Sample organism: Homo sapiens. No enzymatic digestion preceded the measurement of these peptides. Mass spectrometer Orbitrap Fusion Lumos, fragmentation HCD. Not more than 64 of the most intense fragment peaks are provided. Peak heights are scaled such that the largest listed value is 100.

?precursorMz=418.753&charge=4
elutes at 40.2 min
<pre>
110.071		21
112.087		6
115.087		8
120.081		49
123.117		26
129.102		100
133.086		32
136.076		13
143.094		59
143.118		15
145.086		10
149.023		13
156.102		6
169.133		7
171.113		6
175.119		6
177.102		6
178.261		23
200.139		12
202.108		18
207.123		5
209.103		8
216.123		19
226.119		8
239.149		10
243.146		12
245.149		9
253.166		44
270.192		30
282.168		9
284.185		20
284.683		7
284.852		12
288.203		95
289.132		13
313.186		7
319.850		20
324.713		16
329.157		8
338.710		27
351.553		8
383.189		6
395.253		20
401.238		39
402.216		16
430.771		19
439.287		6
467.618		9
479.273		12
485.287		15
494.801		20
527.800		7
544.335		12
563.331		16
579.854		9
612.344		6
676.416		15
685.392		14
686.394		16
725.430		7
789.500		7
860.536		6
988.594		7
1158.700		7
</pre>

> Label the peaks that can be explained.
b3+ = 313.186, b5+ = 563.331, b5++ = 282.168, b6+ = 676.416, b6++ = 338.710, b7+ = 789.500, b7++ = 395.253, b8+ = 860.536, b8++ = 430.771, b9+ = 988.594, b9++ = 494.801, b10++ = 544.335, b11+ = 1158.700, b11++ = 579.854, b13+++ = 467.618, immonium H = 110.071

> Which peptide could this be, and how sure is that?
PKSHLIIAQVAKNPVG - 0.98